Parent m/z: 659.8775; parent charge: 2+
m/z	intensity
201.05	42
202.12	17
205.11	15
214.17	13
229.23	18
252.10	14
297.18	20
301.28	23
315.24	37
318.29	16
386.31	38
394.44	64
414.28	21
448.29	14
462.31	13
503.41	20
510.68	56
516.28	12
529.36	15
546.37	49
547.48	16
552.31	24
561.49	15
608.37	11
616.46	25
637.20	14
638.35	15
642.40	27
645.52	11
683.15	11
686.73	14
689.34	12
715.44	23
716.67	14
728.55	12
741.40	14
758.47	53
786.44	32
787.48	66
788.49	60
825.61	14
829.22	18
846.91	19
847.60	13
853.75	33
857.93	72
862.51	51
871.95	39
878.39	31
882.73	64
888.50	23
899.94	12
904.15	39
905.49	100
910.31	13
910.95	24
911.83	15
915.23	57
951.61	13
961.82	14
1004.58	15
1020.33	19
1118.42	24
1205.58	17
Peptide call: ISNVFVIGK(+43.01)GNK, 75%
Assignments: 905.49 [y8], 758.47 [y7], 546.37 [y5], 201.05 [b2], 315.24 [b3], 642.40 [b6-H2O or y6-NH3], 1118.42 [y10], 888.50 [y8-NH3], 414.28 [b4], 297.18 [b3-H2O], 1205.58 [y11], 318.29 [y3], 547.48 [y5 M+1], 1004.58 [y9], 561.49 [b5], 529.36 [y5-NH3], 741.40 [y7-NH3]

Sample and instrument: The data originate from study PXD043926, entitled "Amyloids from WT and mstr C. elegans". The specimen is from Caenorhabditis elegans. Proteins were cut into peptides with trypsin. Fragmentation was carried out by HCD, with Orbitrap Fusion Lumos as the instrument. The fragment scans are low resolution (about ±0.5 m/z).